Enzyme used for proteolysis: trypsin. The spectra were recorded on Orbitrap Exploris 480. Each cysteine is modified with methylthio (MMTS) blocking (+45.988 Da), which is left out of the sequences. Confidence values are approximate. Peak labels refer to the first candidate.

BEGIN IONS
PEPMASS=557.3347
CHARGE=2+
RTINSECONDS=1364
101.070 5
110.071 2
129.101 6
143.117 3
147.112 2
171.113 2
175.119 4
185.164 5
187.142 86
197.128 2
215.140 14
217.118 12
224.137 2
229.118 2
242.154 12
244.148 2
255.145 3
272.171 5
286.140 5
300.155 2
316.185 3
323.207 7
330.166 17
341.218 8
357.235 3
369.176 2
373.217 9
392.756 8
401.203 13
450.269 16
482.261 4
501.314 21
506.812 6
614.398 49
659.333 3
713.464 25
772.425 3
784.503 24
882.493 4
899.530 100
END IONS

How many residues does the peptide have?
Length: 10 residues.

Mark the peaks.
int. AV-CO at 143.12, int. AV at 171.11, y1 at 175.12, a2 at 187.14, b2-H2O at 197.13, b2 at 215.14, int. ID at 229.12, y2-NH3 at 255.15, y2 at 272.17, int. DAV at 286.14, int. IDA at 300.16, b3 at 330.17, y6^2 at 357.24, y3 at 373.22, y7^2 at 392.76, b4 at 401.20, y8^2 at 450.27, b5-H2O at 482.26, y4 at 501.31, y9^2 at 506.81, y5 at 614.40, y6 at 713.46, y7 at 784.50, y8 at 899.53

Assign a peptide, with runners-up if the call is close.
- TIDAVIKTPR 99%

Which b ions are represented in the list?
b2, b3 and b4.